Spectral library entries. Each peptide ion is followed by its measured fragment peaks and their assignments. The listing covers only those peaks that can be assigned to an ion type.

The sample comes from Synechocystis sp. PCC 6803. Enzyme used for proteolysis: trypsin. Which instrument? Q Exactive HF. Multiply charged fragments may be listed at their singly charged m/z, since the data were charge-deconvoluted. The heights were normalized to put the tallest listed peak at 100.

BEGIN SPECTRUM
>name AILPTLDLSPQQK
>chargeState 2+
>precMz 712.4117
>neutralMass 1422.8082
|n|m/z (Th)|abundance (%)|Ion|
|-----|-----|-----|-----|
|1|101.071|4|immonium Q|
|2|129.102|5|y1-H2O|
|3|130.086|3|y1-NH3|
|4|147.113|7|y1|
|5|157.133|50|a2|
|6|171.113|16|int. PT-CO|
|7|181.097|8|int. PT-H2O|
|8|185.128|93|b2|
|9|199.108|14|int. PT|
|10|226.118|4|int. PQ|
|11|257.160|5|y2-H2O|
|12|258.144|4|y2-NH3|
|13|275.171|9|y2|
|14|294.181|8|int. LPT-H2O|
|15|298.212|10|b3|
|16|312.191|5|int. LPT|
|17|354.176|4|int. PQQ|
|18|427.218|15|int. PTLD|
|19|500.282|56|y4|
|20|540.302|6|int. PTLDL|
|21|587.314|27|y5|
|22|627.333|3|int. PTLDLS|
|23|700.398|22|y6|
|24|815.425|30|y7|
|25|928.508|33|y8|
|26|1029.555|23|y9|
|27|1108.597|5|y10-H2O|
|28|1126.609|100|y10|
END SPECTRUM
Certainty: 99%

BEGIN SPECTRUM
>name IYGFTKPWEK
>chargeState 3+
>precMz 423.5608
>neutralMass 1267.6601
|n|m/z (Th)|abundance (%)|Ion|
|-----|-----|-----|-----|
|1|120.081|37|immonium F|
|2|129.102|45|y1-H2O|
|3|130.086|10|y1-NH3|
|4|136.076|100|immonium Y|
|5|147.113|15|y1|
|6|249.159|30|a2|
|7|276.155|6|y2|
|8|496.762|7|y8^2|
|9|559.287|57|y4|
|10|687.380|11|y5|
|11|788.430|26|y6|
END SPECTRUM
Certainty: 99%